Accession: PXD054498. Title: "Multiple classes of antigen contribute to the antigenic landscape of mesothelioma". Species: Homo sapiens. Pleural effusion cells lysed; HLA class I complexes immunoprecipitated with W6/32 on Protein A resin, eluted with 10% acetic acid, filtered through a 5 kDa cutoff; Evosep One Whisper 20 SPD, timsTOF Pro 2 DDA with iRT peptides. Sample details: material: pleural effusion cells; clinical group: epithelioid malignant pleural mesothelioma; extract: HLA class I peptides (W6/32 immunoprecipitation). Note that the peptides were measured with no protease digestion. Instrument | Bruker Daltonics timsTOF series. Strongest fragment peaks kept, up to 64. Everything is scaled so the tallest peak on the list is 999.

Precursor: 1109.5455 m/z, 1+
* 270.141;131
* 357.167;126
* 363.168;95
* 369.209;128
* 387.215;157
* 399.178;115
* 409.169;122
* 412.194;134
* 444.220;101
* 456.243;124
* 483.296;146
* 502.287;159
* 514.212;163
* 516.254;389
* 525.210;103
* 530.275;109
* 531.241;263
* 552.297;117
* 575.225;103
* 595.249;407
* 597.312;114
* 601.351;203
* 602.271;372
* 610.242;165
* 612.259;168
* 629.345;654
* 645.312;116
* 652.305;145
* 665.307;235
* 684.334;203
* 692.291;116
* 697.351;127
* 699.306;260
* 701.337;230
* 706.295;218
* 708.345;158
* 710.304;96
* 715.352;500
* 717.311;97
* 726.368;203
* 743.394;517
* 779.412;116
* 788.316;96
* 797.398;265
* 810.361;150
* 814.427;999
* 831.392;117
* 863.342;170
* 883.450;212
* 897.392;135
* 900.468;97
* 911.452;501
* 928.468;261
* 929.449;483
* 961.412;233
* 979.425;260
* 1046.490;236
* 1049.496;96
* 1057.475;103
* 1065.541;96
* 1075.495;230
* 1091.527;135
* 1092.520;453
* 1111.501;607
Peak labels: y5 (610.242), y7 (810.361), y8 (897.392), b4 (387.215), b6 (629.345), b7 (743.394), b8 (814.427), b9 (928.468), y6-NH3 (706.295), b7-NH3 (726.368), b8-NH3 (797.398), b9-NH3 (911.452), a6 (601.351), a9 (900.468), p-H2O (1091.527), p-NH3 (1092.520)
Peptide call: VISSLENANY - 99%
Molecular formula: C48H76N12O18
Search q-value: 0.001
Organism: Homo sapiens
Observed mass: 1108.538 Da
Residues the ladder does not order: V1-I2